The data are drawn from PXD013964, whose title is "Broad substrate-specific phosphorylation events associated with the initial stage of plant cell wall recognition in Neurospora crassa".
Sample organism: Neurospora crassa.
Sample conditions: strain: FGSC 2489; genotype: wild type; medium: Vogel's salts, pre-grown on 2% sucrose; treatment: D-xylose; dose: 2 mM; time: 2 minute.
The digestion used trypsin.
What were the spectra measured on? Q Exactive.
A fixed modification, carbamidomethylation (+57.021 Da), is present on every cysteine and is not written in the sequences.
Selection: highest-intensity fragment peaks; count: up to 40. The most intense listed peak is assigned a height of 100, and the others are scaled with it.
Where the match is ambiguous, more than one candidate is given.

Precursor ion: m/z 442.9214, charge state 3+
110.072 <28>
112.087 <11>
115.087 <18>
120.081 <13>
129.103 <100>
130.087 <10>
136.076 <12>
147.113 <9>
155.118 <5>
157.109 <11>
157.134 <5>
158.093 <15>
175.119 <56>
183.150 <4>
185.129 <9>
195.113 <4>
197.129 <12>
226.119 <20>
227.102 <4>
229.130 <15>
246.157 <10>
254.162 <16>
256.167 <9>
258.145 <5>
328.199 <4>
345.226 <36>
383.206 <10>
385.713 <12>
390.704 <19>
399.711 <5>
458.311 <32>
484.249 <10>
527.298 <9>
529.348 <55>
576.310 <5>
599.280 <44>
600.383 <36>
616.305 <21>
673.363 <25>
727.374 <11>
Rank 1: RPETDKAAIVAR
How sure: 0.99
Alternative assignments: -
Modifications: none | Error: +0.6 ppm | Bond coverage: 10 of 11 | Taxon: Neurospora crassa | Order taken from the database: R1-P2
Annotation: 175.119 (y(1)), 246.157 (y(2)), 345.226 (y(3)), 458.311 (y(4)), 529.348 (y(5)), 600.383 (y(6)), 254.162 (b(2)), 383.206 (b(3)), 484.249 (b(4)), 599.280 (b(5)), 727.374 (b(6)), 399.711 (b(7)^2), 157.109 (y(1)-H2O), 158.093 (y(1)-NH3), 229.130 (y(2)-NH3), 328.199 (y(3)-NH3), 390.704 (b(7)-H2O^2), 157.134 (int AI-CO), 185.129 (int AI), 227.102 (int PE), 256.167 (int AAI), 112.087 (imm. R-NH3)